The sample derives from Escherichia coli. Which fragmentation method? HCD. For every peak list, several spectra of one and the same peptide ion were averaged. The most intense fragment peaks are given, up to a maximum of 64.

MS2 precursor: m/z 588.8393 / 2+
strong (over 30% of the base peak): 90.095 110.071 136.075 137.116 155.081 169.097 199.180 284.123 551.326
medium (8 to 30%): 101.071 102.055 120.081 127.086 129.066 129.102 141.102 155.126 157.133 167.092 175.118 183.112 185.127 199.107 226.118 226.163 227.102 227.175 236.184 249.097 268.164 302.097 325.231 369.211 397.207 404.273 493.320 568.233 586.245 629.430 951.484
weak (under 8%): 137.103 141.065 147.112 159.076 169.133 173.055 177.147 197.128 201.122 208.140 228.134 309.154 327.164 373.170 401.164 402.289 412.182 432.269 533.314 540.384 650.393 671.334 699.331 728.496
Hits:
- IINGEVPEGLK[+8.0142] (confidence 99%)
Bonds covered: 5 of 10
Protein: Chaperone protein ClpB (clpB, P63284)
Position in protein: 223-233
Taxon: Escherichia coli
Residues whose order the peaks leave open: N3-E5, P7-E8, G9-L10
Interpreted peaks: y1 155.126; y3 325.231; y5 551.326; y6 650.393; b2 227.175; y1-H2O 137.116; y5-H2O 533.314; a2 199.180; immonium E 102.055